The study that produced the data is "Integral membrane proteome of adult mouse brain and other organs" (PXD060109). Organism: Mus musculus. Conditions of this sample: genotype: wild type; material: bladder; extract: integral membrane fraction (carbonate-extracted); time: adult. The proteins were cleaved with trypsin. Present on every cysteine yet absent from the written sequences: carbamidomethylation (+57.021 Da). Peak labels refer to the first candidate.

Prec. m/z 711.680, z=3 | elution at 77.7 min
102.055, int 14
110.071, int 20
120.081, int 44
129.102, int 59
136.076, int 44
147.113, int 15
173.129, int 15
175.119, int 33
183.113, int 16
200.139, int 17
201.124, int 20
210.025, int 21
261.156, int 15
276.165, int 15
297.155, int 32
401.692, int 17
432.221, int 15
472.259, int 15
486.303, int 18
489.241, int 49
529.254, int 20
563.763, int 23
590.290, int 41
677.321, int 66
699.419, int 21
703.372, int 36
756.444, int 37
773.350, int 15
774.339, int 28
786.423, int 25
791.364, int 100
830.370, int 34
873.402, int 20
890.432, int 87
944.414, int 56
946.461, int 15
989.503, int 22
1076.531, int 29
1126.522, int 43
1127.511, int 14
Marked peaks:
  129.102 y(1)-H2O
  147.113 y(1)
  173.129 a(2)
  183.113 b(2)-H2O
  201.124 b(2)
  261.156 y(3)
  432.221 y(5)
  489.241 y(6)
  590.290 y(7)
  677.321 y(8)
  773.350 y(9)-H2O
  774.339 y(9)-NH3
  791.364 y(9)
  830.370 b(9)
  873.402 y(10)-NH3
  890.432 y(10)
  944.414 b(10)
  989.503 y(11)
  1076.531 y(12)
  1126.522 b(12)-H2O
  1127.511 b(12)-NH3
Call: LSGDGM[+15.9949]GPVNISVVNSTGGNGGK (0.99)
PTMs: oxidation on M6
Elemental formula: C86H145N27O34S
Share of listed intensity explained: 62%
Backbone bonds with an ion: 13 of 22
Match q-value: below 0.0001
Taxon: Mus musculus